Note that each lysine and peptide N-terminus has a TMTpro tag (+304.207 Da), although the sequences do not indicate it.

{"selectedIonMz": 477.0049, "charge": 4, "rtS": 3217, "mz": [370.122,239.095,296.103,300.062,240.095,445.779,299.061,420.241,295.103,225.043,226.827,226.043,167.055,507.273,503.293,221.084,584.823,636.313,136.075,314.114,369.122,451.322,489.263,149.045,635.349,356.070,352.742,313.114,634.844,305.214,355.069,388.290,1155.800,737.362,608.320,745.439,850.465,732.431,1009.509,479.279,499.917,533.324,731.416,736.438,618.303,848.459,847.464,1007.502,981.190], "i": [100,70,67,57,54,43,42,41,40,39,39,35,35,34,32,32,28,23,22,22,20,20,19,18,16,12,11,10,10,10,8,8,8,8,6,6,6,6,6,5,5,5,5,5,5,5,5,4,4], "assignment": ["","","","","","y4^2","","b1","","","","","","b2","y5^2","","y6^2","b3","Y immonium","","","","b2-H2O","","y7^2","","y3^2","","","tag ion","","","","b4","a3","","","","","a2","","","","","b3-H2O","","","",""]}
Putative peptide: DSETYDWKPR
Confidence: 99%
Calculated mass: 1903.9925 Da
Mass error: -1.1 ppm
Explained intensity: 27%
Backbone bonds with an ion: 7 of 9
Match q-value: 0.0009
Source protein: ABC-type Dipeptide transport protein, periplasmic (dppA, Q6MQU9)
Residues: 70-79
Taxon: Bdellovibrio bacteriovorus
Observed mass: 1903.990 Da
Residues the ladder does not order: K8-R10

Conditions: The sample comes from Bdellovibrio bacteriovorus HD100. Conditions of this sample: strain: HD100 and K-12 MG1655; material: cell pellet; genotype: wild type; medium: Ca/HEPES buffer. enzyme=trypsin. The data come from Orbitrap Fusion Lumos.